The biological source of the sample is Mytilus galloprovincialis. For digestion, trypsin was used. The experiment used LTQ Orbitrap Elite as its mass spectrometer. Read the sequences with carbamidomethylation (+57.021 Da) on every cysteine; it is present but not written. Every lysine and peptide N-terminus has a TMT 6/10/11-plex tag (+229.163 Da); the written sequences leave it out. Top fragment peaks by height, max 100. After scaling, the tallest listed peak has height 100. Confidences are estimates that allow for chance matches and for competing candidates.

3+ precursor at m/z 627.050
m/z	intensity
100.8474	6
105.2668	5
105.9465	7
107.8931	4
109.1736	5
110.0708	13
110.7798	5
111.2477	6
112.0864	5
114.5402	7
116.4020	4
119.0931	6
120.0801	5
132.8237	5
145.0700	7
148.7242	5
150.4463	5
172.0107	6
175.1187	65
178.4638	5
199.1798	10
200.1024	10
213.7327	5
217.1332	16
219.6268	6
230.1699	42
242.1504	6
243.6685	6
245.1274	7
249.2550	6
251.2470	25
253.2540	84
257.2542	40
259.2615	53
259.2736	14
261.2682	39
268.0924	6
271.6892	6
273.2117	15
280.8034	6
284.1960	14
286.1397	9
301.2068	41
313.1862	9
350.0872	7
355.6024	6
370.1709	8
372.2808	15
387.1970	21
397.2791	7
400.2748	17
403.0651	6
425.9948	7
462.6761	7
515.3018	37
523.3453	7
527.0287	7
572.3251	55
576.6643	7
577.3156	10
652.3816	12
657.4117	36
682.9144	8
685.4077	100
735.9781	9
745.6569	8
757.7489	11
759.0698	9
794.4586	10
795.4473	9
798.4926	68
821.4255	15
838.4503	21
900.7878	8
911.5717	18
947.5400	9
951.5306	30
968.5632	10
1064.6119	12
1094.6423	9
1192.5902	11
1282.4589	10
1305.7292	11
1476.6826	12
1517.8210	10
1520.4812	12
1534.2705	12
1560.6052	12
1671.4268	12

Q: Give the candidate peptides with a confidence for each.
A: AVN(deam)GLLIIQALRPDR (99%)

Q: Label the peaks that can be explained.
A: 175.1187: y(1) | 387.1970: y(3) | 968.5632: y(8) | 682.9144: y(12)++ | 301.2068: b(1) | 400.2748: b(2) | 515.3018: b(3) | 572.3251: b(4) | 685.4077: b(5) | 798.4926: b(6) | 911.5717: b(7) | 370.1709: y(3)-NH3 | 838.4503: y(7)-NH3 | 951.5306: y(8)-NH3 | 1064.6119: y(9)-NH3 | 273.2117: a(1) | 372.2808: a(2) | 657.4117: a(5) | 284.1960: int. GLL | 286.1397: int. N(deam)GL | 313.1862: int. IQA | 397.2791: int. GLLI | 112.0864: immonium R-NH3 | 230.1699: tag ion

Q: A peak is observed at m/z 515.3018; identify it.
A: At m/z 515.3018: b(3), corresponding to the first 3 residues (AVN), charge 1+.

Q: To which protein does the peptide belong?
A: Dynein heavy chain 1, cytosolic (MGAL_10B028898, A0A8B6BRE7), residues 2078 to 2092.

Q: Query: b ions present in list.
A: b1, b2, b3, b4, b5, b6 and b7.

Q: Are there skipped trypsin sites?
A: There are none.